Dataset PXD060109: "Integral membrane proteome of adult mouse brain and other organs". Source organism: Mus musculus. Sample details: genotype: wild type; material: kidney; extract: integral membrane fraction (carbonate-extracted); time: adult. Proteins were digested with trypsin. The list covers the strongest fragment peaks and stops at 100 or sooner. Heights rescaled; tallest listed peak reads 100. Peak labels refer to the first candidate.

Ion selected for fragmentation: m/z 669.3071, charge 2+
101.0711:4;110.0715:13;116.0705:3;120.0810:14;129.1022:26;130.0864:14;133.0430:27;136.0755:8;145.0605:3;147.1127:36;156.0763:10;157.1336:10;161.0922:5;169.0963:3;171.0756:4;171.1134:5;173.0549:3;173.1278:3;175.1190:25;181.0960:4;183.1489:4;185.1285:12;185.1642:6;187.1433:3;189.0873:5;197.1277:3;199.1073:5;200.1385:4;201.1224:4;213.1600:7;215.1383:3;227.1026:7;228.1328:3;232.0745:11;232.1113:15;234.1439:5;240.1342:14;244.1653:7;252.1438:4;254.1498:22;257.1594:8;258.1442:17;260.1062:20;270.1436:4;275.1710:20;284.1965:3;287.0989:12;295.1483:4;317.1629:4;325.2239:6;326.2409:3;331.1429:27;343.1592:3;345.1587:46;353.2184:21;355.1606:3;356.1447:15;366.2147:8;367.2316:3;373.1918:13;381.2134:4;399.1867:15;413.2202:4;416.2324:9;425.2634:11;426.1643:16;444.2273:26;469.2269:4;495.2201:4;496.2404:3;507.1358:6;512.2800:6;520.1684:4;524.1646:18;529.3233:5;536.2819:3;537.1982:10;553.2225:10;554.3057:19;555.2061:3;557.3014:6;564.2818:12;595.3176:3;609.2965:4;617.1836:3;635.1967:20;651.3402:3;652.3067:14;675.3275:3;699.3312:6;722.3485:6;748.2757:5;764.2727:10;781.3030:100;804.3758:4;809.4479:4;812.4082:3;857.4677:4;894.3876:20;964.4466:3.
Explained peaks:
147.1127	y1
275.1710	y2
426.1643	y3
555.2061	y4
781.3030	y6
894.3876	y7
185.1285	b2
345.1587	b3
444.2273	b4
129.1022	y1-H2O
130.0864	y1-NH3
257.1594	y2-H2O
258.1442	y2-NH3
537.1982	y4-H2O
764.2727	y6-NH3
157.1336	a2
317.1629	a3
416.2324	a4
331.1429	int. AC(cam)V
356.1447	int. PEE
373.1918	int. C(cam)VL
469.2269	int. LPEE
507.1358	int. PEEC(triox)
635.1967	int. PEEC(triox)Q
101.0711	imm(Q)
133.0430	imm(C(cam))
Possible identities:
* IAC(cam)VLPEEC(triox)QK (90%)
Elemental formula: C54H92N14O21S2 | Precursor mass error: -0.5 ppm | Explained intensity: 50% | Bond coverage: 8 of 10 | Order not shown by the fragments: I1-A2, P6-E7